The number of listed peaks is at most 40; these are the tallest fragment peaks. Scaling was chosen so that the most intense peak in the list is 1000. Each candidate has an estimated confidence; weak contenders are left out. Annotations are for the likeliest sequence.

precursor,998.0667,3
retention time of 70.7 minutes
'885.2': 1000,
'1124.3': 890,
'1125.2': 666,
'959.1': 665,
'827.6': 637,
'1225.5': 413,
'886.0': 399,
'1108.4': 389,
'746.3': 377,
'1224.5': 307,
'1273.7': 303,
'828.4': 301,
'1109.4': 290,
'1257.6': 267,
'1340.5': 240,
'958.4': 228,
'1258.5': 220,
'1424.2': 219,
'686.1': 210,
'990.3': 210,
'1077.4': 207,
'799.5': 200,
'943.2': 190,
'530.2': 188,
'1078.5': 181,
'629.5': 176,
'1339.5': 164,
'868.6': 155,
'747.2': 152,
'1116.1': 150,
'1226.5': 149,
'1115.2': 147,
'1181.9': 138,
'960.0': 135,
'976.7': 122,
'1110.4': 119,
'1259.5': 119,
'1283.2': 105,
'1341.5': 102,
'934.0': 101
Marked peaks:
1257.6,y11
629.5,y11^2+
686.1,y12^2+ +I
827.6,y15^2+ +GPE
885.2,y16^2+ +D
958.4,y17^2+ +F
1124.3,y20^2+ +PFS
1181.9,y21^2+ +D
1225.5,y22^2+ +S
1340.5,y24^2+ +DD
746.3,b7
990.3,b9 +PF
1077.4,b10 +S
1224.5,b11 +F
1339.5,b12 +D
868.6,b16^2+
747.2,b7 isotope
1258.5,y11 isotope
Best hit: SEPDDSDPFSFDGPEIM[+15.9949]GCTGCQIDWK, probability 90%
Mods: oxidation on M17
Calculated monoisotopic mass: 2991.1885 Da
Precursor mass error: -3.4 ppm
Share of listed intensity explained: 53%
From protein: Nucleosome assembly protein 1-like 1 (Nap1l1, P28656)
Species: Mus musculus

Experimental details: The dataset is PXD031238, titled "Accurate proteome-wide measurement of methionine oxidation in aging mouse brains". Source organism: Mus musculus. Experimental condition: strain: C57BL/6; material: brain cortex. The protein sample was treated with trypsin for digestion. Instrument = Orbitrap Fusion Lumos; fragmentation = CID. Fragment masses are of low resolution, good to about 0.5 m/z.